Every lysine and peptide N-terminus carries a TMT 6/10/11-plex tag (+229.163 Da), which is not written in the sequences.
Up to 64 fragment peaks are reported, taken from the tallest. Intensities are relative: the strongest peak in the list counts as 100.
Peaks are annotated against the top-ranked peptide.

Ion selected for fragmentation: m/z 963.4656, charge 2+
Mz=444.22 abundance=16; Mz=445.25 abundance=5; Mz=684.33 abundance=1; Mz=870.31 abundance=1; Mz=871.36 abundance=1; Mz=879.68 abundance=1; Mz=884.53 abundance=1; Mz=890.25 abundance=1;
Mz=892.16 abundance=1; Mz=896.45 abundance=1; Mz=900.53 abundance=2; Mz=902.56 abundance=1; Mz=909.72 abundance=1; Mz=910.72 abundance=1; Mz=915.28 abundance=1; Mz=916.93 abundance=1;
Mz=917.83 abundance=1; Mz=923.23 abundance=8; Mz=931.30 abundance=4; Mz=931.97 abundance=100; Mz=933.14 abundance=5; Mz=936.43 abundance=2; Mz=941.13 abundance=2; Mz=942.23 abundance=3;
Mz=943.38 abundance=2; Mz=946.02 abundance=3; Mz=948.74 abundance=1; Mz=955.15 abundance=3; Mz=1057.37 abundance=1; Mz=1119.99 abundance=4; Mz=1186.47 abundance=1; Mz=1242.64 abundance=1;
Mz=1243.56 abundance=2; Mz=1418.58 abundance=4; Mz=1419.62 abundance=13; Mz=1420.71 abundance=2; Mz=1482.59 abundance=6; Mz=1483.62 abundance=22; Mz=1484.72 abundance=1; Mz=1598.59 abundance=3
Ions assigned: y7 942.23 | y12 1482.59 | b2 +VD 444.22 | b2 iso1 445.25 | y7 iso1 943.38
Hits:
#1 VDPTVENEETFM[Oxidation]NR	high, 90%
Modified residues: oxidation on M12
Molecular formula: C78[13C]4H129N20[15N]O30S
Monoisotopic mass: 1924.9039 Da
Mass error: +6.6 ppm
Intensity explained: 14%
Bonds covered: 2 of 13
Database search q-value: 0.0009
Observed mass: 1924.917 Da
Order not shown by the fragments: V1-D2, P3-N7, E8-R14

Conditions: organism=Homo sapiens. Proteins were subjected to digestion with trypsin. Peptides were fragmented with CID and the spectra were recorded on Orbitrap Fusion Lumos. MS2 resolution: low (0.5 m/z tolerance).